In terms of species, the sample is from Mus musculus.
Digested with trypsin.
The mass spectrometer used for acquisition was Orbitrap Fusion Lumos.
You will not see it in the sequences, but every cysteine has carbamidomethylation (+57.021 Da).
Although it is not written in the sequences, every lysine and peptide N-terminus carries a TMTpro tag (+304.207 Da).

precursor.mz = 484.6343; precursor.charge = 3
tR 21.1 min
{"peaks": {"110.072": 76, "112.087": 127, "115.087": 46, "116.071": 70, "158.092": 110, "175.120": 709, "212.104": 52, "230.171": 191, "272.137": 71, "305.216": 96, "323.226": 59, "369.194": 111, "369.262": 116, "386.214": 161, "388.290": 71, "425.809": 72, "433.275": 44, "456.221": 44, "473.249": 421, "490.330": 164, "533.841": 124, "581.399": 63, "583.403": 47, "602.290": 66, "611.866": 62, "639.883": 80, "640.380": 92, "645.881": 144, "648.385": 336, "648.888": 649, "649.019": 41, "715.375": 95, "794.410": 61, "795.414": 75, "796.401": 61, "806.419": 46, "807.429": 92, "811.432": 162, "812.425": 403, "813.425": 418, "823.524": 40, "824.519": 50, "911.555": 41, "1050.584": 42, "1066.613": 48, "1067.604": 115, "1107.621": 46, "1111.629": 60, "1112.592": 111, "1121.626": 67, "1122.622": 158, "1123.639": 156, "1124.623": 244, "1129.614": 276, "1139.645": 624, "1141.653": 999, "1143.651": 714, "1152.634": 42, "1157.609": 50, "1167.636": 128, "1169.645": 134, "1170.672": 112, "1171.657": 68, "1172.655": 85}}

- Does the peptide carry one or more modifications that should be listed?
  Modifications to report: none.

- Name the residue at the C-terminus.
  The residue is arginine (R).

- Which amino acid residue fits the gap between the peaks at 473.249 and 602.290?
  Here the gap is 129.041, a match for glutamate (E) with its residue mass of 129.043.

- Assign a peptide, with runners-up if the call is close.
  KIESPNR [98%]

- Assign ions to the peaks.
  - y(1), 175.120
- y(3), 386.214
- y(4), 473.249
- y(5), 602.290
- y(6), 715.375
- b(1)(2+), 369.262
- b(2)(2+), 425.809
- b(3)(2+), 490.330
- b(4)(2+), 533.841
- y(1)-17, 158.092
- y(2)-17, 272.137
- y(3)-17, 369.194
- y(4)-17, 456.221
- R-17 immonium, 112.087
- tag ion, 305.216

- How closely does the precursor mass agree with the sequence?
  Referenced to the computed m/z of 484.6324, the error is +4.0 ppm.

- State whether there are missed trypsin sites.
  1, located after K1.